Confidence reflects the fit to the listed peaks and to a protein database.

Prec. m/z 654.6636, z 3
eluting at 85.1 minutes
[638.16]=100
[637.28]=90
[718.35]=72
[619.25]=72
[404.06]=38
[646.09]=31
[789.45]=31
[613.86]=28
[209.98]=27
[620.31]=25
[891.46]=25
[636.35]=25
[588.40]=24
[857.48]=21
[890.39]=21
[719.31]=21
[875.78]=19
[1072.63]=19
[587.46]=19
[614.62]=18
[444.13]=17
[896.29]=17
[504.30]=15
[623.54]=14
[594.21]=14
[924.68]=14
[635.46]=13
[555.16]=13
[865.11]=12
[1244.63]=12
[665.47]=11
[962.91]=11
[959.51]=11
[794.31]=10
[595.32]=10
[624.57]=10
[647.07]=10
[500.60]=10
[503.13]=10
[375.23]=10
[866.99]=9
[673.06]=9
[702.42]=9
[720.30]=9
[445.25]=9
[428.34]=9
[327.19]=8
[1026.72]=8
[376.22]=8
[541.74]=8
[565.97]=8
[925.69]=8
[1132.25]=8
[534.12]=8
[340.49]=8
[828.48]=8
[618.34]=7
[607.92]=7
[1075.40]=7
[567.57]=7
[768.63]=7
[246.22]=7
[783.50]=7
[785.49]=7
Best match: VIYFAAYMITAVDEEAR - secure, 99%
Elemental formula: C90H136N20O27S; Theoretical neutral mass: 1960.9605 Da; Precursor error: +4.3 ppm; Explained intensity: 44%; Order not fixed by the main ion series: V1-I2, Y3-A5, A16-R17
Peak annotations:
[638.16]=100 <unknown>
[637.28]=90 <a6>
[718.35]=72 <y6>
[619.25]=72 <y5>
[404.06]=38 <unknown>
[646.09]=31 <unknown>
[789.45]=31 <y7>
[613.86]=28 <b11-H2O++>
[209.98]=27 <unknown>
[620.31]=25 <y5 isotope>
[891.46]=25 <unknown>
[636.35]=25 <unknown>
[588.40]=24 <unknown>
[857.48]=21 <unknown>
[890.39]=21 <y8>
[719.31]=21 <y6 isotope>
[875.78]=19 <y15++>
[1072.63]=19 <b9>
[587.46]=19 <b10++>
[614.62]=18 <unknown>
[444.13]=17 <unknown>
[896.29]=17 <unknown>
[504.30]=15 <y4>
[623.54]=14 <unknown>
[594.21]=14 <b5>
[924.68]=14 <unknown>
[635.46]=13 <unknown>
[555.16]=13 <unknown>
[865.11]=12 <unknown>
[1244.63]=12 <b11>
[665.47]=11 <b6>
[962.91]=11 <unknown>
[959.51]=11 <b8>
[794.31]=10 <b14++ or y14++>
[595.32]=10 <unknown>
[624.57]=10 <unknown>
[647.07]=10 <unknown>
[500.60]=10 <unknown>
[503.13]=10 <unknown>
[375.23]=10 <y3>
[866.99]=9 <unknown>
[673.06]=9 <unknown>
[702.42]=9 <unknown>
[720.30]=9 <unknown>
[445.25]=9 <unknown>
[428.34]=9 <unknown>
[327.19]=8 <unknown>
[1026.72]=8 <unknown>
[376.22]=8 <unknown>
[541.74]=8 <unknown>
[565.97]=8 <unknown>
[925.69]=8 <unknown>
[1132.25]=8 <unknown>
[534.12]=8 <unknown>
[340.49]=8 <unknown>
[828.48]=8 <b7>
[618.34]=7 <unknown>
[607.92]=7 <unknown>
[1075.40]=7 <unknown>
[567.57]=7 <unknown>
[768.63]=7 <unknown>
[246.22]=7 <y2>
[783.50]=7 <unknown>
[785.49]=7 <unknown>

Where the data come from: Organism of origin: Cutibacterium granulosum DSM 20700. Enzymatic digestion was performed using trypsin. Peptides were fragmented with CID and the spectra were recorded on Orbitrap Fusion Lumos. Fragments were measured at unit resolution, so match them within 0.5 m/z.